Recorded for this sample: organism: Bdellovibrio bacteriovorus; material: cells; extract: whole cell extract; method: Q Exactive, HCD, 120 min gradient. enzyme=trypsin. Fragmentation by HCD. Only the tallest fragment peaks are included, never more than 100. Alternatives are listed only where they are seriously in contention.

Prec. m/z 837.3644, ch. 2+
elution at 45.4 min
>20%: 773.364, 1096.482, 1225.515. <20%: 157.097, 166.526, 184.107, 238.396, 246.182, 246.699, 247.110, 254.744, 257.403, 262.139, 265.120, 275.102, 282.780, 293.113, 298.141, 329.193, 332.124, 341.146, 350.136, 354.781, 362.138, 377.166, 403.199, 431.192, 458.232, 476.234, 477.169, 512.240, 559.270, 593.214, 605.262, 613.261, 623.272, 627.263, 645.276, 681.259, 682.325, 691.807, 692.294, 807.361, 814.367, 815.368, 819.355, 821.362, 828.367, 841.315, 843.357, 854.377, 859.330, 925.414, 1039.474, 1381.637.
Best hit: EYGVEGNAGDSHEGPR
Probability: 0.99
PTMs: none | Formula: C68H100N22O28 | Theoretical neutral mass: 1672.7077 Da | Mass error: +3.9 ppm | Matched intensity: 33% | Protein's organism: Bdellovibrio bacteriovorus | Measured neutral mass: 1672.714 Da | Order taken from the database: E1-Y2, G6-N7, G9-D10, S11-H12, G14-R16
Peak annotations:
329.193: y3
458.232: y4
682.325: y6
854.377: y8
925.414: y9
1096.482: y11
1225.515: y12
613.261: y12(2+)
293.113: b2
350.136: b3
275.102: b2-H2O
332.124: b3-H2O
431.192: b4-H2O
265.120: a2
828.367: precursor-H2O(2+)